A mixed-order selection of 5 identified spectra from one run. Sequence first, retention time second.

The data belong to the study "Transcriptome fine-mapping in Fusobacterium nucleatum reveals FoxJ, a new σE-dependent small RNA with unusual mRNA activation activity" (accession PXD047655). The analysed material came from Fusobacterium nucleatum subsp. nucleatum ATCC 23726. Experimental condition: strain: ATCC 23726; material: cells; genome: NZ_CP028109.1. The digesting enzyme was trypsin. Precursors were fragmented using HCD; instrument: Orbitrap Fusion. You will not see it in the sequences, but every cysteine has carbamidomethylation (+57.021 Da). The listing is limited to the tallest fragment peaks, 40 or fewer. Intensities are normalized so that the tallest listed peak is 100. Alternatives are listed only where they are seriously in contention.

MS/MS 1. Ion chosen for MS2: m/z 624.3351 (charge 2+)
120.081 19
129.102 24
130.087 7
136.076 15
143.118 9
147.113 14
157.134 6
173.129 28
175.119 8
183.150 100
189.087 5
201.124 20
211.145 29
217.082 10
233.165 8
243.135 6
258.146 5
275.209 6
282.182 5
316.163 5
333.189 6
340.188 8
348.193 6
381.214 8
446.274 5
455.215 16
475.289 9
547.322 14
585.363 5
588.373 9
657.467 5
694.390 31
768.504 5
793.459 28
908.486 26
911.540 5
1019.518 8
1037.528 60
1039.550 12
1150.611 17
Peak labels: 175.119 y1 +R; 333.189 y3 +TG; 446.274 y4 +I; 547.322 y5 +T; 694.390 y6 +F; 793.459 y7 +V; 908.486 y8 +D; 1037.528 y9 +E; 1150.611 y10 +I; 211.145 b2 +PI; 340.188 b3 +E; 455.215 b4 +D; 316.163 y3-NH3; 1019.518 y9-H2O; 183.150 a2; 243.135 internal IE; 348.193 internal VFT; 120.081 imm(F)
Ranking:
1. PIEDVFTITGR (confidence 0.99)
RT (min): 90.4

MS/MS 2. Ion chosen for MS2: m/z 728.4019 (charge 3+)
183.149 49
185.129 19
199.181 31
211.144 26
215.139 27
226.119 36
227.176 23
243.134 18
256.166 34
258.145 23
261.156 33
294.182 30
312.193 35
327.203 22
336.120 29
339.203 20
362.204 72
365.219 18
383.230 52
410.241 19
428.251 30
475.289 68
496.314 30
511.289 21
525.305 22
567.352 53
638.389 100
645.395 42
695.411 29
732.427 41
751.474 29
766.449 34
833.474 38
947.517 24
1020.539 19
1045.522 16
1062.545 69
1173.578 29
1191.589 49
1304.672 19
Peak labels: 261.156 y2 +NK; 362.204 y3 +T; 475.289 y4 +I; 645.395 y6 +GI; 732.427 y7 +S; 833.474 y8 +T; 947.517 y9 +N; 1062.545 y10 +N(deam); 1191.589 y11 +E; 1304.672 y12 +I; 226.119 b3 +GAP; 339.203 b4 +I; 511.289 b6 +TA; 695.411 b8 +IA; 766.449 b9 +A; 1045.522 y10-NH3; 1173.578 y11-H2O; 183.149 internal PI-CO; 185.129 internal AI; 199.181 internal II-CO; 211.144 internal PI; 215.139 internal IT; 227.176 internal II; 243.134 internal IE; 256.166 internal AIA; 258.145 internal SGI; 294.182 internal PIT-H2O; 312.193 internal PIT; 327.203 internal AIAA; 383.230 internal APIT; 496.314 internal PITAI; 567.352 internal PITAIA
Ranking:
1. GAPITAIAAIIEN(deam)NTSGIITNK (confidence 0.90)
2. GAPITAIAAIIENN(deam)TSGIITNK (confidence 0.05)
RT (min): 118.2

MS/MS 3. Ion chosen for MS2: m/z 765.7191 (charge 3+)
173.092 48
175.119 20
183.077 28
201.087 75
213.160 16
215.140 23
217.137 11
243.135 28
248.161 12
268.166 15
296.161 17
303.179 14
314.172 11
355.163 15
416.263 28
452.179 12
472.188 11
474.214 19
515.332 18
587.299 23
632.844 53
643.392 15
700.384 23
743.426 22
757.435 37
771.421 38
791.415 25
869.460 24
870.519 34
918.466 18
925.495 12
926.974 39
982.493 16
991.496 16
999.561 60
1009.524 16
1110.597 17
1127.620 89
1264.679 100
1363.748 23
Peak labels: 175.119 y1 +R; 303.179 y2 +Q; 416.263 y3 +L; 515.332 y4 +V; 643.392 y5 +Q; 757.435 y6 +N; 870.519 y7 +L; 999.561 y8 +E; 1127.620 y9 +Q; 1264.679 y10 +H; 632.844 y10 2+; 1363.748 y11 +V; 791.415 y13 2+ +SM; 869.460 y15 2+ +GV; 926.974 y16 2+ +N(deam); 991.496 y17 2+ +E; 201.087 b2 +EA; 314.172 b3 +L; 1110.597 y9-NH3; 918.466 y16-NH3 2+; 982.493 y17-H2O 2+; 183.077 b2-H2O; 296.161 b3-H2O; 173.092 a2; 213.160 internal VL; 215.140 internal LE-CO; 243.135 internal LE
Ranking:
1. EALEN(deam)GVSMVHQELNQVLQR (confidence 0.99)
RT (min): 107.3

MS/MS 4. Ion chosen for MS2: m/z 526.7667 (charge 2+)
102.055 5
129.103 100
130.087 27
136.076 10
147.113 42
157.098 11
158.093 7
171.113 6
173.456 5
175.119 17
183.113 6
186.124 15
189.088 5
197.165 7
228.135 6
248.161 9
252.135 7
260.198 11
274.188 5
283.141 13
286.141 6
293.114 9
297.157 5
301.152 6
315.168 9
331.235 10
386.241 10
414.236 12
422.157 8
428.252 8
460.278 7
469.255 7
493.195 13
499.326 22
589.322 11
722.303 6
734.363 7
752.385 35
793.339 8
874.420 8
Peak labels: 147.113 y1 +K; 260.198 y2 +L; 331.235 y3 +A; 460.278 y4 +E; 589.322 y5 +E; 752.385 y6 +Y; 469.255 y8 2+ +GK; 301.152 b3 +N(deam)GK; 722.303 b6 +YEE; 793.339 b7 +A; 129.103 y1-H2O; 130.087 y1-NH3; 283.141 b3-H2O; 422.157 internal YEE; 493.195 internal YEEA; 102.055 imm(E); 136.076 imm(Y)
Ranking:
1. N(deam)GKYEEALK (confidence 0.99)
RT (min): 37.3

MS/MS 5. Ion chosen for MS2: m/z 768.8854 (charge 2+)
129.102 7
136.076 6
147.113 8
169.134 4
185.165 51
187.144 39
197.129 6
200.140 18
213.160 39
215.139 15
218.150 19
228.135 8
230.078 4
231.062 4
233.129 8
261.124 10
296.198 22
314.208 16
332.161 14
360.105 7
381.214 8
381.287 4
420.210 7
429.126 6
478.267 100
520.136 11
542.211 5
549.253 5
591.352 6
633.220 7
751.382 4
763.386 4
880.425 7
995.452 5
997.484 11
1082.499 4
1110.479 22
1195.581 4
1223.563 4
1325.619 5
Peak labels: 147.113 y1 +K; 218.150 y2 +A; 381.214 y3 +Y; 478.267 y4 +P; 591.352 y5 +I; 751.382 y6 +C; 880.425 y7 +E; 995.452 y8 +D; 1110.479 y9 +N(deam); 1223.563 y10 +L; 213.160 b2 +VL; 314.208 b3 +T; 129.102 y1-H2O; 200.140 y2-H2O; 296.198 b3-H2O; 185.165 a2; 187.144 internal LT-CO; 197.129 internal LT-H2O; 215.139 internal LT; 231.062 internal N(deam)D; 233.129 internal PY-CO; 261.124 internal PY; 332.161 internal PYA; 360.105 internal N(deam)DE; 520.136 internal N(deam)DEC; 136.076 imm(Y)
Ranking:
1. VLTLN(deam)DECIPYAK (confidence 0.99)
RT (min): 84.0